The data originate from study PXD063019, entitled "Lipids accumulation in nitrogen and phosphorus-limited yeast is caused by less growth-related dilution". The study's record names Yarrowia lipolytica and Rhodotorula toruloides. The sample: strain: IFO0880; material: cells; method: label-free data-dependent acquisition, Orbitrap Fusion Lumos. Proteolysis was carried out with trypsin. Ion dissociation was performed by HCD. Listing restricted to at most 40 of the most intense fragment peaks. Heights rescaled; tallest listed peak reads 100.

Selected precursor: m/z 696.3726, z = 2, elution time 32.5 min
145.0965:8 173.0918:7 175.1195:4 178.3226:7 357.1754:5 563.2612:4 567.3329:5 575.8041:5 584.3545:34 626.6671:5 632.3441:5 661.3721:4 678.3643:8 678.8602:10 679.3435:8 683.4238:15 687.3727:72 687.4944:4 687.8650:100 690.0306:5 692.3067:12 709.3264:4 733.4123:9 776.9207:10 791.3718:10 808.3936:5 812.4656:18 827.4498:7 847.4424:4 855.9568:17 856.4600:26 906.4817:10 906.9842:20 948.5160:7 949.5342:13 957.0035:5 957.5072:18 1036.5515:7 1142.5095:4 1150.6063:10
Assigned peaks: 175.1195 (y_1+ +R); 584.3545 (y_5+); 683.4238 (y_6+ +V); 812.4656 (y_7+ +E); 949.5342 (y_8+ +H); 1036.5515 (y_9+ +S); 1150.6063 (y_10+ +N); 575.8041 (y_10++); 632.3441 (y_11++ +L); 709.3264 (b_6+); 808.3936 (b_7+ +V); 567.3329 (y_5-NH3+); 563.2612 (b_5-NH3+); 692.3067 (b_6-NH3+); 791.3718 (b_7-NH3+); 687.3727 (prec-H2O++); 687.8650 (prec-NH3++)
Proposed sequence: QLNSHEVPLAQR
Confidence: secure
Modifications: none; Molecular formula: C59H98N20O19; Calculated monoisotopic mass: 1390.7317 Da; Mass error: -0.8 ppm; Bonds covered: 8 of 11